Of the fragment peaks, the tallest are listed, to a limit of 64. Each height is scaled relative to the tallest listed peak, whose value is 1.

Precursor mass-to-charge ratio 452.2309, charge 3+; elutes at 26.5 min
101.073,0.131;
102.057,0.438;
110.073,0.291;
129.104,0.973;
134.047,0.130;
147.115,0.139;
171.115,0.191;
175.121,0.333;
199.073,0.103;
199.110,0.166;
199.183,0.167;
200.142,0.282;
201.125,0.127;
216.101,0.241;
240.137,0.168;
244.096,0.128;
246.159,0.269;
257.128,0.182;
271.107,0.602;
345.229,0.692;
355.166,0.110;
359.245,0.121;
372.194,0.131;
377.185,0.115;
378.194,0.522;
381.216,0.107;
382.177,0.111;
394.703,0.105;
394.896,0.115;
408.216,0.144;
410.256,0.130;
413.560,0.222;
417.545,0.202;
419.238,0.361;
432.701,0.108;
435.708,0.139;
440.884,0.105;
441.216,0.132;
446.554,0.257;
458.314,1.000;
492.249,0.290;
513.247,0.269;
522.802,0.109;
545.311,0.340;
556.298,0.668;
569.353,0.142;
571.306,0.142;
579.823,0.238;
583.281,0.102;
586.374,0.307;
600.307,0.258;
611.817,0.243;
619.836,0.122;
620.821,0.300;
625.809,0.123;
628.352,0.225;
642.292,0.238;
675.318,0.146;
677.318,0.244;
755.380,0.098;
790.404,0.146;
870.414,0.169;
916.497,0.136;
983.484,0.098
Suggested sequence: NEKIDLENKHD
Estimated confidence: 99%
Modifications: none; Calculated monoisotopic mass: 1353.6525 Da; Mass error: +13.6 ppm; Share of listed intensity explained: 40%; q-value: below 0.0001; From protein: HPr kinase/phosphorylase (hprK, A0AB35FYP4); Protein positions: 310-320; Precursor neutral mass: 1353.671 Da; Order taken from the database: N8-K9
Peak annotations:
102.06	imm(E)
110.07	imm(H)
134.05	y1
216.10	a2
244.10	b2
257.13	y4 2+
271.11	y2
355.17	b3-NH3
372.19	b3
378.19	y6 2+
382.18	y3-NH3
435.71	y7 2+
446.55	precursor-NH3 3+
492.25	y8 2+
513.25	y4
556.30	y9 2+
583.28	b5-NH3
600.31	b5
611.82	y10-H2O 2+
620.82	y10 2+
642.29	y5
755.38	y6
870.41	y7
983.48	y8
Likely co-fragmented peptide: TPNKDNTQLVAR [z=3] - y1 175.12, b2 199.11, y2 246.16, y3 345.23, y4 458.31, y5 586.37, y8 916.50

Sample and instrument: Recorded for this sample: material: bacterial cells; medium: meat simulation medium; time: exponential growth phase. The protease used was trypsin. Which instrument and fragmentation? Q Exactive HF-X and HCD.